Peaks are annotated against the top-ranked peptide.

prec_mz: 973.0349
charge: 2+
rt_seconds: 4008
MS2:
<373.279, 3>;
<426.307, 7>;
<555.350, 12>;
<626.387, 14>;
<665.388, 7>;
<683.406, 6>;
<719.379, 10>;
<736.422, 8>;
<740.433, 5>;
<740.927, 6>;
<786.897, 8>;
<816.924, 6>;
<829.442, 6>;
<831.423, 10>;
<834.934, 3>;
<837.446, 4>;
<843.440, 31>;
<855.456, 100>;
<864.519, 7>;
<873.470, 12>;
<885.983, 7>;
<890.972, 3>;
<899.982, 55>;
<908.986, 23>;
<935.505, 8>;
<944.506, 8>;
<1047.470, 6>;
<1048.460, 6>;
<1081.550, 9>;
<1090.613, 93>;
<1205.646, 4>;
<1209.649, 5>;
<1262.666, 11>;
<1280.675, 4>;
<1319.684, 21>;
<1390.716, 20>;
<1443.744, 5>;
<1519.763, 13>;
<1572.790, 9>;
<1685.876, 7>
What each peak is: 855.456 -> b9, 1090.613 -> y9, 899.982 -> b17²⁺, 843.440 -> b16²⁺, 908.986 -> y17²⁺, 1319.684 -> y12, 1390.716 -> y13, 626.387 -> b6, 1519.763 -> y14, 555.350 -> b5, 873.470 -> y16²⁺, 1262.666 -> y11, 1081.550 -> b11, 1572.790 -> b15, 786.897 -> b15²⁺, 736.422 -> y6, 1685.876 -> b16, 426.307 -> b4, 665.388 -> y5, 864.519 -> y7, 683.406 -> b7, 816.924 -> y15²⁺, 1443.744 -> b14, 740.433 -> b8, 1209.649 -> b12, 1280.675 -> b13, 837.446 -> b9-H2O, 1205.646 -> y10, 373.279 -> y3, 890.972 -> b17-H2O²⁺, 834.934 -> b16-NH3²⁺
Proposed sequence: KALIEAGGDPEKAYEILK (firm, 99%)
Theoretical neutral mass: 1944.0568 Da
Precursor mass error: -0.8 ppm
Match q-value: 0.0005
Measured neutral mass: 1944.055 Da
Order not fixed by the main ion series: P10-E11

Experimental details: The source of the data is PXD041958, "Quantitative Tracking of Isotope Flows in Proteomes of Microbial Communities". Chemoautotrophic acid mine drainage biofilms grown in laboratory bioreactors with (15NH4)2SO4 as nitrogen source; whole-cell protein extract digested and analysed by LC-MS/MS on an LTQ Orbitrap Velos with Orbitrap MS2. Protease: trypsin. MS instrument: LTQ Orbitrap Velos | fragmentation: CID.